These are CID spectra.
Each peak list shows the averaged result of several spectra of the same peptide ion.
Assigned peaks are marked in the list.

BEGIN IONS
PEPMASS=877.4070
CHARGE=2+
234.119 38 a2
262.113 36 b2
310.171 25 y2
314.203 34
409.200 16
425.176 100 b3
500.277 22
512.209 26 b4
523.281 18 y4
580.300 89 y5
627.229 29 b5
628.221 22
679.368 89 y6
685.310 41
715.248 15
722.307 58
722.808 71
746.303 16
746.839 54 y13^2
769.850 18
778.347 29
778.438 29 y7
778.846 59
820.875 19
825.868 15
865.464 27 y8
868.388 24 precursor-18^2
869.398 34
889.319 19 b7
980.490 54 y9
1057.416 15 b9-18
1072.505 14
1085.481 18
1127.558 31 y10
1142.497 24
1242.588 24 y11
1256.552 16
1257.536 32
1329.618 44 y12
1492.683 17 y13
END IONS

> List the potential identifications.
NFYSDFDSVVGNVYK (prob. 0.99)

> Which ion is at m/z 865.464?
At m/z 865.464: y8, corresponding to the last 8 residues (SVVGNVYK), charge 1+.

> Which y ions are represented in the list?
y2, y4, y5, y6, y7, y8, y9, y10, y11, y12 and y13.

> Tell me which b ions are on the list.
b2, b3, b4, b5 and b7.

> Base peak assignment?
It is b3 at m/z 425.176: the first 3 residues (NFY), charge 1+.